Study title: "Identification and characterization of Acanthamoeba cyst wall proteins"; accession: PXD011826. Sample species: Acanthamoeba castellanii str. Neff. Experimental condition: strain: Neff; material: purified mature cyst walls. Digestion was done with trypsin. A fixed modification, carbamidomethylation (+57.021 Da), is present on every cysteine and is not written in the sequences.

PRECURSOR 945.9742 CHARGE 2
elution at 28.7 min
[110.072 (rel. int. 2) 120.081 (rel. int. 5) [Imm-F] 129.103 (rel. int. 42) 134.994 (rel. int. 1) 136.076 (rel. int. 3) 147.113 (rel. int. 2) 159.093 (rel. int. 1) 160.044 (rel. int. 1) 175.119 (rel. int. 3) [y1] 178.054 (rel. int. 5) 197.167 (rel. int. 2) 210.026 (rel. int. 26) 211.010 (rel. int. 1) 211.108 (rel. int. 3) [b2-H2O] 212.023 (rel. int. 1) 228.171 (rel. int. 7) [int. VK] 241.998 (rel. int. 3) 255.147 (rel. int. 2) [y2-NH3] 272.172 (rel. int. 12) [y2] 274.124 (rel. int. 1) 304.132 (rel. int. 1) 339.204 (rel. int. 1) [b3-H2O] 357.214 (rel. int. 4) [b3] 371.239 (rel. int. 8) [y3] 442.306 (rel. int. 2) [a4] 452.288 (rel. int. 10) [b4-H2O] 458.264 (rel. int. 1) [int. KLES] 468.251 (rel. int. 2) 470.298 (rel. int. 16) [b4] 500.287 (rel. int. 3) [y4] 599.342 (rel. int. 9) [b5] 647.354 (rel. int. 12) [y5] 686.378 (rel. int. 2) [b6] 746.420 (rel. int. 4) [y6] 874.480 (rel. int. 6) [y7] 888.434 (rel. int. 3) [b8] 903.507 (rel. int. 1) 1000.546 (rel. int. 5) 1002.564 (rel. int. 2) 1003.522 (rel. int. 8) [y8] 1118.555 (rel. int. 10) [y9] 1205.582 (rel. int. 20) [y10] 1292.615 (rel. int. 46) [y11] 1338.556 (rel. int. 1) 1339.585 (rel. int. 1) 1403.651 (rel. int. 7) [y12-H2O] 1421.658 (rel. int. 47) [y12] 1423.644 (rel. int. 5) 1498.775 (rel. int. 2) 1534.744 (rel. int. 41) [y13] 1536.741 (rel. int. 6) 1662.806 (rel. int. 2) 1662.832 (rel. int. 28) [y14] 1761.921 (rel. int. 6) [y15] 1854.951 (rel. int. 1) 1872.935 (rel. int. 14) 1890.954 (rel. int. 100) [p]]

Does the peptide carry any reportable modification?
Yes, it has acetylation on the N-terminus.

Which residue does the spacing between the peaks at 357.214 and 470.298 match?
A residue mass of 113.084, that of leucine or isoleucine (L/I), matches the observed gap of 113.084.

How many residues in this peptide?
Length: 16 residues.

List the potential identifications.
(ac)-SVKLESSDEQVFEVPR - firm

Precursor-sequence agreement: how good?
The calculated m/z equals 945.9758; accordingly, the error equals -1.7 ppm.

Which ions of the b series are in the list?
b3, b4, b5, b6 and b8.

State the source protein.
Sphase kinase-associated protein, putative (ACA1_058710, L8GW23), residues 2 to 17.